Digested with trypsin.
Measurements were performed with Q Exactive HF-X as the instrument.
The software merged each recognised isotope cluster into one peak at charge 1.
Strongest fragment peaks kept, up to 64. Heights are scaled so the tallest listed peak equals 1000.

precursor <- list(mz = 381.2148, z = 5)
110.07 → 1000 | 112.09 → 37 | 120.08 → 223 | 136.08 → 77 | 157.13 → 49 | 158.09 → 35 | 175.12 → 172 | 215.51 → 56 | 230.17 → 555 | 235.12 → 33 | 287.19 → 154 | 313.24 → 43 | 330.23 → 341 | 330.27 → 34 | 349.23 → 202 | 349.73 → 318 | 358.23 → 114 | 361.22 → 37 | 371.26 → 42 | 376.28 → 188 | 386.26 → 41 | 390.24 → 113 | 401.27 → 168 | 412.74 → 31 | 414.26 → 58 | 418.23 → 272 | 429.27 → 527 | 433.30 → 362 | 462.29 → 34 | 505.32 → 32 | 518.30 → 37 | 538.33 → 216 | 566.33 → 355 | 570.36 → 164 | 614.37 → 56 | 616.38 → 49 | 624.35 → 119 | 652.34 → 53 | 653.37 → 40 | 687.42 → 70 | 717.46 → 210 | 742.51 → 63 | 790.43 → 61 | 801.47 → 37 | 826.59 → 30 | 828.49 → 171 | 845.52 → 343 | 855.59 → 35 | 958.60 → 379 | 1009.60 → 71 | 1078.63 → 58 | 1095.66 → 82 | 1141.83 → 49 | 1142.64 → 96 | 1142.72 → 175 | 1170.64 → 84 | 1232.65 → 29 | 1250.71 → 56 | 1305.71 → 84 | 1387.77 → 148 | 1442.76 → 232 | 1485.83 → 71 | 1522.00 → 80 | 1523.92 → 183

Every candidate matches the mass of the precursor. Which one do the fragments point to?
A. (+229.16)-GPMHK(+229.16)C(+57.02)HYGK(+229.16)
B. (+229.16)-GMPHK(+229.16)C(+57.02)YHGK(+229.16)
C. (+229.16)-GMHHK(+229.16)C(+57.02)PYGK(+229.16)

Best fit: B

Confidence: 0.99
Interpreted peaks: {"376.28": "y1", "433.30": "y2", "570.36": "y3", "1250.71": "y6", "1387.77": "y7", "287.19": "b1", "418.23": "b2", "652.34": "b4", "1009.60": "b5", "390.24": "a2", "624.35": "a4", "110.07": "H immonium", "136.08": "Y immonium", "230.17": "tag ion"}